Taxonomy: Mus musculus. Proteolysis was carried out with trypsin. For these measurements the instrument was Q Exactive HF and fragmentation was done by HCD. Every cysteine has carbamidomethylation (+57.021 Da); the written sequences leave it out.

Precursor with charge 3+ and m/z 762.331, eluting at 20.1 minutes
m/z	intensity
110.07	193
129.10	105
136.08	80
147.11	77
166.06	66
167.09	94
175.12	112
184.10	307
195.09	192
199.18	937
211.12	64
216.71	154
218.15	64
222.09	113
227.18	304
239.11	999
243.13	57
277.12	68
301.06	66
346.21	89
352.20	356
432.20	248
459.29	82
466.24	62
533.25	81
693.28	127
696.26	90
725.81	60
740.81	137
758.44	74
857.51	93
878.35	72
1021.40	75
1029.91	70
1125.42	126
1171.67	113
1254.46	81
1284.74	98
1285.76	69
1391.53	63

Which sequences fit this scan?
  LIEFYK[Succinyl]HESCGQCTPCR (prob. 0.99)

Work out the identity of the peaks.
110.07 -> imm H, 136.08 -> imm Y, 175.12 -> y1, 199.18 -> a2, 227.18 -> b2, 243.13 -> internal IE, 277.12 -> internal EF, 432.20 -> y3, 533.25 -> y4, 693.28 -> y5, 696.26 -> y11 2+, 878.35 -> y7, 1021.40 -> y15-NH3 2+, 1029.91 -> y15 2+, 1125.42 -> y9, 1254.46 -> y10, 1391.53 -> y11

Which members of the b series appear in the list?
b2.

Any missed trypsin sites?
Zero missed sites.

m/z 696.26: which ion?
m/z 696.26 corresponds to y11 2+, i.e. the last 11 residues (HESCGQCTPCR), charge 2+.

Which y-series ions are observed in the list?
y1, y3, y4, y5, y7, y9, y10, y11 and y15.